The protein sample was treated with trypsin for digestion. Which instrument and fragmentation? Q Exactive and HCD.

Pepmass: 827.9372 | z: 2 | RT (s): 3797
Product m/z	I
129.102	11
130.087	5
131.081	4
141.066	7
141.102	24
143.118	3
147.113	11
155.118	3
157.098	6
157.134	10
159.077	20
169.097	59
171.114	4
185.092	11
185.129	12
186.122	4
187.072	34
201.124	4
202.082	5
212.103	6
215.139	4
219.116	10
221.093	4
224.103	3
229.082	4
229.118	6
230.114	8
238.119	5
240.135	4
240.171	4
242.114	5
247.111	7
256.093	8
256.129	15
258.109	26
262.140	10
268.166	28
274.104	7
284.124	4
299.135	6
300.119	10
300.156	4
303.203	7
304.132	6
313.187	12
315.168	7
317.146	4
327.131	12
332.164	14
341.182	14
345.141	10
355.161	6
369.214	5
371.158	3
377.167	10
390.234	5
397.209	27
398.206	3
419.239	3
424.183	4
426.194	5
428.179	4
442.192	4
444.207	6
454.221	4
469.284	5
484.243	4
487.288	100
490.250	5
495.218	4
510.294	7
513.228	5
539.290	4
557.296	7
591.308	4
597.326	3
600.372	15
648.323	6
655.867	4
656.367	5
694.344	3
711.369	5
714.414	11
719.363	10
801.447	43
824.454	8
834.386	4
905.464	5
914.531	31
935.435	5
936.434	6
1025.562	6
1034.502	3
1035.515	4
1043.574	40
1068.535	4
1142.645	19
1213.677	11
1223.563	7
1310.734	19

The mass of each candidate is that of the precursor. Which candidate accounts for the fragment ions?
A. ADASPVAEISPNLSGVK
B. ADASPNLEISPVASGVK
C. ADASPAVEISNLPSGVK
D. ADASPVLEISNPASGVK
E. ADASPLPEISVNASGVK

The peptide is ADASPAVEISNLPSGVK (C). Matching b and y ions: 14 for A, 10 for B, 18 for C, 10 for D and 10 for E.

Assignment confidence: 99%
What each peak is: 487.29 y5; 169.10 int. PA; 801.45 y8; 1043.57 y10; 187.07 b2; 914.53 y9; 268.17 int. PAV; 397.21 int. PAVE; 258.11 b3; 141.10 int. PA-CO; 159.08 a2; 1310.73 y13; 1142.65 y11; 600.37 y6; 256.13 int. ASP; 341.18 int. PSGV; 327.13 b4-H2O; 1213.68 y12; 147.11 y1; 714.41 y7; 129.10 y1-H2O; 185.09 int. SP; 345.14 b4; 256.09 int. DAS-H2O; 230.11 a3; 274.10 int. DAS; 303.20 y3; 510.29 int. PAVEI; 315.17 int. ISN; 229.12 int. VE; 1025.56 y10-H2O; 157.10 int. GV; 444.21 int. EISN; 202.08 int. SN; 656.37 y13++ iso1; 238.12 int. ASP-H2O; 130.09 y1-NH3; 242.11 int. PSG; 390.23 y4; 513.23 b6; 655.87 y13++; 424.18 b5-H2O; 317.15 a4; 171.11 int. AV; 442.19 b5; 300.16 int. AVE; 495.22 b6-H2O; 201.12 int. IS; 597.33 int. PAVEIS; 371.16 int. DASP; 143.12 int. AV-CO; 224.10 int. PSG-H2O